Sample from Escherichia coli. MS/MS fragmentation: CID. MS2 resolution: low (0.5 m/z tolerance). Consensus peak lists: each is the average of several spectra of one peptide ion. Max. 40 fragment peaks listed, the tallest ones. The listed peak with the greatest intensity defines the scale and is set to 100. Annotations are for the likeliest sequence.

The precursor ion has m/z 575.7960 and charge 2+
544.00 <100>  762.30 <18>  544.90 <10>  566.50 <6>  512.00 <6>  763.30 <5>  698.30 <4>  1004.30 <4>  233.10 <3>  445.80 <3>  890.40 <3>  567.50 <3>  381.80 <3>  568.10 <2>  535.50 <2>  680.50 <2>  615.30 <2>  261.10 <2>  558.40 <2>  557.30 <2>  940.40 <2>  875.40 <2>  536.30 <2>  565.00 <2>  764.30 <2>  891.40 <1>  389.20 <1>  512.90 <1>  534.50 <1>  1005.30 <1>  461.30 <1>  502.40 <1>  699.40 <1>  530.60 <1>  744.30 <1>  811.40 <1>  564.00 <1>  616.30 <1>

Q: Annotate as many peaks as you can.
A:
| m/z | ion |
|---|---|
| 762.30 | y6 or b6 |
| 1004.30 | b8 |
| 233.10 | a2 |
| 445.80 | y7++ |
| 890.40 | y7 |
| 615.30 | b5 |
| 875.40 | b7 |
| 891.40 | y7 isotope |
| 1005.30 | b8 isotope |
| 616.30 | b5 isotope |

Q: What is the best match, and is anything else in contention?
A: M(ox)LKPEM(ox)IEK
Assignment confidence: 99%

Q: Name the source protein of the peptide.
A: Bacterial non-heme ferritin (ftnA, P0A998), residues 1 to 9.

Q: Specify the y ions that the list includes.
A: y7.

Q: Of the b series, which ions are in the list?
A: b5, b7 and b8.

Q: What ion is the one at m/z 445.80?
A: The annotation at m/z 445.80 is y7++, which stands for the last 7 residues (KPEMIEK), charge 2+.